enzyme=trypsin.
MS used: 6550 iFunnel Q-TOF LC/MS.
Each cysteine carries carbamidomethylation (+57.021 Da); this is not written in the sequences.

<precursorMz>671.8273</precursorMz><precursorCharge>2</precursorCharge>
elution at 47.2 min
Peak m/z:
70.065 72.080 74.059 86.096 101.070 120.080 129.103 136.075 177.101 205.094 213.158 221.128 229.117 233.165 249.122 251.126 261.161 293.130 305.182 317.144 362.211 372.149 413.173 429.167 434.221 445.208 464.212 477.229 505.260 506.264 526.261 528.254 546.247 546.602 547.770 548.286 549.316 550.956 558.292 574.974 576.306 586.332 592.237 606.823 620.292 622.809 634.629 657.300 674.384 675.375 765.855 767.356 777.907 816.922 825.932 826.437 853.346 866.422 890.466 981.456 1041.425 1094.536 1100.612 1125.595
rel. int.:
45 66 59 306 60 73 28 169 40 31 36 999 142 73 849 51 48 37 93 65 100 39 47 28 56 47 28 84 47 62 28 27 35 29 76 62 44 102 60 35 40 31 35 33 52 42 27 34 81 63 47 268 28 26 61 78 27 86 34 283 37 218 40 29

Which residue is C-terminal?
K = lysine.

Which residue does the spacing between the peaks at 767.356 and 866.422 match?
The observed gap, 99.066, agrees with the residue mass of valine (V), 99.068.

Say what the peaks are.
- 72.080: imm. V
- 74.059: a1
- 86.096: imm. L/I
- 120.080: imm. F
- 129.103: y1-H2O
- 221.128: a2
- 229.117: ID internal
- 233.165: FI-CO internal
- 249.122: b2
- 261.161: FI internal
- 305.182: y3
- 362.211: b3
- 434.221: y4
- 477.229: b4
- 505.260: y5
- 547.770: y10++
- 558.292: b5-H2O
- 576.306: b5
- 620.292: y6
- 767.356: y7
- 866.422: y8
- 981.456: y9
- 1094.536: y10

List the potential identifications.
  TFIDVFDAEASK - 0.99

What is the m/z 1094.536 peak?
m/z 1094.536: y10, the last 10 residues (IDVFDAEASK), charge 1+.

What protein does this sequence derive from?
GMP synthase [glutamine-hydrolyzing] (guaA, A0A7L9GGA8), residues 314 to 325.

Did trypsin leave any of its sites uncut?
None were missed.